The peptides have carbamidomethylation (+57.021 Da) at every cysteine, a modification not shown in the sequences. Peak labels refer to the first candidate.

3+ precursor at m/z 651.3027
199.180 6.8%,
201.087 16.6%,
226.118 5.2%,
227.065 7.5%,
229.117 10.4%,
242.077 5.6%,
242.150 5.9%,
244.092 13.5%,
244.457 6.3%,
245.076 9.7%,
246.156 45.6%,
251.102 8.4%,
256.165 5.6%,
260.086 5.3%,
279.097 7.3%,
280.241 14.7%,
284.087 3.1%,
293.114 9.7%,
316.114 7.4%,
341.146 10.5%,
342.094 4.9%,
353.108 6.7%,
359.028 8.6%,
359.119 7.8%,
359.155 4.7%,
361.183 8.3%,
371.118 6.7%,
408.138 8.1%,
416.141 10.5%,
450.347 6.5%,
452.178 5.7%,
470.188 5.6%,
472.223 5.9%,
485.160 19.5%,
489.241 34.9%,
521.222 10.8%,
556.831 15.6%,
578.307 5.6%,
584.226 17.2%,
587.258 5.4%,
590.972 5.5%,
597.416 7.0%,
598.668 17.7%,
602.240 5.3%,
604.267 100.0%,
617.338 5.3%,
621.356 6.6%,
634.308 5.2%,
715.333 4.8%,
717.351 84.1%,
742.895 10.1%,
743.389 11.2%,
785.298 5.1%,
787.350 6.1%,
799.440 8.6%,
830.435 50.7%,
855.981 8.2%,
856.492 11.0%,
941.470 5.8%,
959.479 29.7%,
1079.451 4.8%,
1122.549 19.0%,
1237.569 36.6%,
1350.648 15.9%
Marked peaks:
internal ED-H2O: 227.065
internal ID: 229.117
internal DGS-H2O: 242.077
b2: 244.092
internal ED: 245.076
y2: 246.156
internal DY-CO: 251.102
internal DGS: 260.086
internal DY: 279.097
internal YE: 293.114
b3: 359.119
internal DGSV: 359.155
y3: 361.183
internal DYE: 408.138
b4: 416.141
b5-H2O: 485.160
y4: 489.241
internal IDYE: 521.222
b6-H2O: 584.226
b6: 602.240
y5: 604.267
y6: 717.351
y7: 830.435
y8-H2O: 941.470
y8: 959.479
y9: 1122.549
y10: 1237.569
y11: 1350.648
Peptide: (+43.01)-AEDGSVIDYELIDQDAR (prob. 99%)
Chemical formula: C81H126N22O34
Explained intensity: 68%
Source protein: Annexin A2 (ANXA2, P07355)
Order not shown by the fragments: A1-E2, S5-V6, A16-R17

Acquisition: Source organism: Homo sapiens. Cleaved with trypsin. Ion dissociation was performed by HCD.